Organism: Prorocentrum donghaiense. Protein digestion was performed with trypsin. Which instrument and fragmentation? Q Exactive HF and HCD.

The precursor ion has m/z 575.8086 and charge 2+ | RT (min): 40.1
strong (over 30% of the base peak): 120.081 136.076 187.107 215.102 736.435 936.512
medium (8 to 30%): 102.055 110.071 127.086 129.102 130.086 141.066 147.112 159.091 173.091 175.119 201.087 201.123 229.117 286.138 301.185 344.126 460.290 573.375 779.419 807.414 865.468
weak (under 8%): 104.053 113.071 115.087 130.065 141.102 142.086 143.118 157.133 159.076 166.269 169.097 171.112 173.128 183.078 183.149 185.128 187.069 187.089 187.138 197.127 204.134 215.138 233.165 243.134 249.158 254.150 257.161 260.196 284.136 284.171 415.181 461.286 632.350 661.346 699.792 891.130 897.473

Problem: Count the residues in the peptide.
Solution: Number of residues: 10.

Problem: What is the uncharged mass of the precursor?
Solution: The value is 1149.603 Da, the product of (m/z − 1.00728) and 2.

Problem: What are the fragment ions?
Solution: y1 +R 175.119, y4 +SVV 460.290, y5 +L 573.375, y6 +Y 736.435, y7 +E 865.468, y8 +A 936.512, b2 +DV 215.102, b3 +A 286.138, b4 +E 415.181, y2-NH3 257.161, a2 187.107, internal-VA-CO 143.118, internal-VA 171.112, internal-AE-CO 173.091, internal-LS-CO 173.128, internal-AE-H2O 183.078, internal-AE 201.087, internal-LS 201.123, immonium E 102.055, immonium Y 136.076

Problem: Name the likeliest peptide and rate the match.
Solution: DVAEYLSVVR
Confidence: very strong, 99%